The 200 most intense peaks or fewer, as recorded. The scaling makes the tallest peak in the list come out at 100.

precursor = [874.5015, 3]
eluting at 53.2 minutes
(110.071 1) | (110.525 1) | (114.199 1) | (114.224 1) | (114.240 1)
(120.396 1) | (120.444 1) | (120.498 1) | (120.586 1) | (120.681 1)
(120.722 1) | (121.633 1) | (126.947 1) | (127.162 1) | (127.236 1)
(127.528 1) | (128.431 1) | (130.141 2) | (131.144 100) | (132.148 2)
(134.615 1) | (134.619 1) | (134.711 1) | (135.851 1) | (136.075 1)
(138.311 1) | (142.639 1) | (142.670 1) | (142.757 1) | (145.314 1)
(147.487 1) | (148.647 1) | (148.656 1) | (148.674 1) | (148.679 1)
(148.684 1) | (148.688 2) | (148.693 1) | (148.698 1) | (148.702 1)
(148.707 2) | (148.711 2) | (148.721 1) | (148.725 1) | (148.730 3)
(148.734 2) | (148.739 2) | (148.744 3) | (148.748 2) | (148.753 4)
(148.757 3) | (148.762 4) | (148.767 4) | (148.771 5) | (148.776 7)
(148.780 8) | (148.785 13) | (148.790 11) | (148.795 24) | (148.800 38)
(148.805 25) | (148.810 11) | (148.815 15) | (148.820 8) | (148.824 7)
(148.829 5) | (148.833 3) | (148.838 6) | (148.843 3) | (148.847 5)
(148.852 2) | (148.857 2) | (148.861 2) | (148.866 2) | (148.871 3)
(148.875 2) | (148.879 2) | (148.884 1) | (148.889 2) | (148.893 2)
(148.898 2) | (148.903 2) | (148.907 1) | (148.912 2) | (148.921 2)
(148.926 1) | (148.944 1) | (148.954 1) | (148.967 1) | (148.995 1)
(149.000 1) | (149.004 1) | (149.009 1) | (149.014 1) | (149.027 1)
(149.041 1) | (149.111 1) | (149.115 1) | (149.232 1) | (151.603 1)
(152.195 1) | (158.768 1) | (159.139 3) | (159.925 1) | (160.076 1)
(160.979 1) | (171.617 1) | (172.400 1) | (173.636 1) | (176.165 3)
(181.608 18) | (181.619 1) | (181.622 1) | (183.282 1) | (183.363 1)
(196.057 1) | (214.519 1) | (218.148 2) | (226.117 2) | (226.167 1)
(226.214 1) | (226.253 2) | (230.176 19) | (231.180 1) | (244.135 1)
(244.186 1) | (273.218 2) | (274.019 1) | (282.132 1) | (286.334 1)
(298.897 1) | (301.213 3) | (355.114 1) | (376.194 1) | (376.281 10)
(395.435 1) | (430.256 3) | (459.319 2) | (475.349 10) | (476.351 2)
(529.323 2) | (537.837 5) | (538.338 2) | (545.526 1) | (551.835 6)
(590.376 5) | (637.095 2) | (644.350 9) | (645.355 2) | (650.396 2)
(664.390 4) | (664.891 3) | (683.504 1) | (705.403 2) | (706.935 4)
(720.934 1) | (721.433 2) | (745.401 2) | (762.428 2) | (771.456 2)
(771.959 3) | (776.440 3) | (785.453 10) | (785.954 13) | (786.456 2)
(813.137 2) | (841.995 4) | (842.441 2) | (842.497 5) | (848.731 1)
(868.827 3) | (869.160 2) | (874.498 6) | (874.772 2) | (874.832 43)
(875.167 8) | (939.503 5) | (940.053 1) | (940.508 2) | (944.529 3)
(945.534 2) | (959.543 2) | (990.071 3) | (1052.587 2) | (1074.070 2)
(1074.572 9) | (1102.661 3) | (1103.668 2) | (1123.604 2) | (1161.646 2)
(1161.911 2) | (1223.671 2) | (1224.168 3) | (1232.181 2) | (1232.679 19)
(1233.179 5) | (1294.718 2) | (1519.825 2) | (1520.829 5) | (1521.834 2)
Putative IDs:
* (tmt)-AEVDTK(tmt)PQLEIYADDVK(tmt) (99%)
Modified residues: a TMT 6/10/11-plex tag on the N-terminus, a TMT 6/10/11-plex tag on K6 and a TMT 6/10/11-plex tag on K17; Theoretical neutral mass: 2620.4568 Da; Precursor error: +9.8 ppm; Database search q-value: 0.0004
Ion assignments:
m/z 130.14: tag reporter
m/z 131.14: tag reporter
m/z 132.15: tag reporter 13C
m/z 136.08: Y immonium
m/z 273.22: a1
m/z 301.21: b1
m/z 376.28: y1
m/z 430.26: b2
m/z 475.35: y2
m/z 476.35: y2 13C
m/z 529.32: b3
m/z 551.84: b6++
m/z 590.38: y3
m/z 644.35: b4
m/z 645.36: b4 13C
m/z 664.39: b8++
m/z 664.89: b8++ 13C
m/z 705.40: y4
m/z 720.93: b9++
m/z 721.43: b9++ 13C
m/z 745.40: b5
m/z 776.44: y5
m/z 785.45: b10++
m/z 785.95: b10++ 13C
m/z 786.46: b10++ 13C2
m/z 842.00: b11++
m/z 842.50: b11++ 13C
m/z 868.83: prec-NH3+++
m/z 869.16: prec-NH3+++ 13C
m/z 874.50: prec+++
m/z 939.50: y6
m/z 940.51: y6 13C
m/z 1052.59: y7
m/z 1074.07: b15++
m/z 1102.66: b6
m/z 1103.67: b6 13C
m/z 1123.60: b16++
m/z 1294.72: y9
m/z 1519.83: y11

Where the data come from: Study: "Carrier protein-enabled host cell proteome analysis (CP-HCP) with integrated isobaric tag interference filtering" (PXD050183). Species of origin: Escherichia coli. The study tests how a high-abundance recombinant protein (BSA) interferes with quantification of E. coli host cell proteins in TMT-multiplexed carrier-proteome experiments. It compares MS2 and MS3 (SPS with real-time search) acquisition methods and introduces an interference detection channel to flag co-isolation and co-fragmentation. Experimental condition: strain: DH5-alpha; material: cell lysate digest; medium: LB broth. Enzymatic digestion was performed using trypsin. Run on Orbitrap Fusion, fragmented with HCD.